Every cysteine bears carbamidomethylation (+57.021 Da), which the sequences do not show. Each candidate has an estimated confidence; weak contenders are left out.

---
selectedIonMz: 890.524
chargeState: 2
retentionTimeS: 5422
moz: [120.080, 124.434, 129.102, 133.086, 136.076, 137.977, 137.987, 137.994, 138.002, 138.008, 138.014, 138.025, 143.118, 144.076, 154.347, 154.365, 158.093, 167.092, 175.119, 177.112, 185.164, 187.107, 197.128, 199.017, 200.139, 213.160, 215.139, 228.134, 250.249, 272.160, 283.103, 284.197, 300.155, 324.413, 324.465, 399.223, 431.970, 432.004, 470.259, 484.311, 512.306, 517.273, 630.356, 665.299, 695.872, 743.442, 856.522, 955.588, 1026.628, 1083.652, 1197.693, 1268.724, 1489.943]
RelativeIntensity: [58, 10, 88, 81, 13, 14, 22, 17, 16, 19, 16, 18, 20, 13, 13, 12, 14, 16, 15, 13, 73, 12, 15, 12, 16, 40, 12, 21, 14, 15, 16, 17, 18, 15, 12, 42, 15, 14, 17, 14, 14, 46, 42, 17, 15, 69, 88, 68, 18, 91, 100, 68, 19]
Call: LVADLANGAVLLLENVR - 99%
Molecular formula: C79H138N22O24 | Theoretical neutral mass: 1779.0254 Da | Explained intensity: 56% | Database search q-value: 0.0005 | Measured neutral mass: 1779.033 Da | Residues whose order the peaks leave open: L1-V2, E14-V16
Fragment ions:
y1: 175.12
y4: 517.27
y5: 630.36
y6: 743.44
y7: 856.52
y8: 955.59
y9: 1026.63
y10: 1083.65
y11: 1197.69
y12: 1268.72
b2: 213.16
b3: 284.20
b4: 399.22
b5: 512.31
y1-NH3: 158.09
a2: 185.16
a5: 484.31
int GAV: 228.13
int ADL: 300.16
int LLEN: 470.26

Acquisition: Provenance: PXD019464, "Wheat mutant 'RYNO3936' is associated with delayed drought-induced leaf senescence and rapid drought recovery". Organism of origin: Triticum aestivum. Sample details: material: leaf. The proteins were cleaved with trypsin. Instrument | Orbitrap Fusion.